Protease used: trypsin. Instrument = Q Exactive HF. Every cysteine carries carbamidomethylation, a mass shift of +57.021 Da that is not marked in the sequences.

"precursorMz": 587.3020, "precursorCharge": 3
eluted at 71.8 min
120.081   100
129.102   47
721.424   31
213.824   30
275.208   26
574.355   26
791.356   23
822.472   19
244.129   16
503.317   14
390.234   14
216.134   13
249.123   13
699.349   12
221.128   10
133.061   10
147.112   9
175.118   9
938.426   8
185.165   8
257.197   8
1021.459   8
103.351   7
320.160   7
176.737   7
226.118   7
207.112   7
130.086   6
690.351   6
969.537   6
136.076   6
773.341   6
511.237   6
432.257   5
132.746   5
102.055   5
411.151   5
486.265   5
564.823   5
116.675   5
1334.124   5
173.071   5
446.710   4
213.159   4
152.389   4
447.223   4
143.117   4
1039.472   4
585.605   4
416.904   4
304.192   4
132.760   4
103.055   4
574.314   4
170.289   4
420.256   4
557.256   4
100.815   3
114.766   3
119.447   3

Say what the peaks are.
120.08 (immonium F), 129.10 (y(1)-H2O), 721.42 (y(6)), 275.21 (y(2)), 574.36 (y(5)), 791.36 (b(7)), 822.47 (y(7)), 244.13 (int(DK)), 503.32 (y(4)), 390.23 (y(3)), 216.13 (int(SK)), 249.12 (int(FT)), 699.35 (y(12)^2+), 221.13 (int(FT-CO)), 147.11 (y(1)), 938.43 (b(8)), 257.20 (y(2)-H2O), 1021.46 (b(9)-H2O), 320.16 (int(TFA)), 207.11 (a(2)), 130.09 (y(1)-NH3), 690.35 (y(12)-H2O^2+), 969.54 (y(8)), 773.34 (b(7)-H2O), 511.24 (b(9)-H2O^2+), 102.06 (immonium E), 447.22 (int(FAID)), 1039.47 (b(9))

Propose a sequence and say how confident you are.
FSKPDSEFTFAIDKK (99%)

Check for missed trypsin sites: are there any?
Cleavage did not occur after K14; the total is 1.

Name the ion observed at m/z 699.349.
m/z 699.349 = y(12)^2+; the last 12 residues (PDSEFTFAIDKK), charge 2+.